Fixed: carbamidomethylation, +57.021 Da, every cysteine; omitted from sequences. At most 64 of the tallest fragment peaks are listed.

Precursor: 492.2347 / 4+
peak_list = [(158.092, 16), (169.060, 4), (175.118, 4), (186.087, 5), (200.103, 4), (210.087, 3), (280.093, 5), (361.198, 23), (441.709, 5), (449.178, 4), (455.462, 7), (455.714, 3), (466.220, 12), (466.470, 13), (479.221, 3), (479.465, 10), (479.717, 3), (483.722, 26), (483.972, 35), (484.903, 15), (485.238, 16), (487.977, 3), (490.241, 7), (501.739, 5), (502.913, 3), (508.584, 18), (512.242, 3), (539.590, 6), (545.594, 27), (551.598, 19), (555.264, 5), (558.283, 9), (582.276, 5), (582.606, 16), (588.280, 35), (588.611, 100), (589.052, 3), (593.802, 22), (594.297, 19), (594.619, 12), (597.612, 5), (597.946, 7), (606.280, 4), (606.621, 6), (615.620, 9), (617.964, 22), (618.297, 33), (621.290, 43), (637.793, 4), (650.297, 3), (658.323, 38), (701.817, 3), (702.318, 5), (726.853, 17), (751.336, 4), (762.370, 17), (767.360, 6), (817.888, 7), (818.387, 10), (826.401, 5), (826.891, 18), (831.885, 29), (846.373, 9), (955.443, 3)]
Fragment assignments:
175.12,y1 +R
361.20,y2 +W
490.24,y3 +E
846.37,y7
501.74,y8(2+) +R
558.28,y9(2+) +I
593.80,y10(2+) +A
658.32,y11(2+) +E
726.85,y12(2+) +H
484.90,y12(3+)
762.37,y13(2+) +A
508.58,y13(3+)
826.89,y14(2+) +E
551.60,y14(3+)
617.96,y16(3+) +AQ
186.09,b2 +NA
597.95,b16(3+)
817.89,y14-H2O(2+)
818.39,y14-NH3(2+)
169.06,b2-NH3
158.09,a2
487.98,precursor-NH3(4+)
485.24,y12(3+) iso1
618.30,y16(3+) iso1
Plausible peptides:
1. NAQEAHEAIRPSGDEWR: 99%
Mods: none | Theoretical neutral mass: 1964.9089 Da | Precursor error: +0.4 ppm | Matched intensity: 41% | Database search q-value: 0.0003

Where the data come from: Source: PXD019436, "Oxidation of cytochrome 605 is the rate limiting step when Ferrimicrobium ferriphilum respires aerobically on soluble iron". Sample source (organism): Ferrimicrobium acidiphilum DSM 19497. Sample details: strain: DSM 19497; material: cells. The protease used was trypsin. Mass spectrometer: Orbitrap Fusion. Fragmentation method: HCD.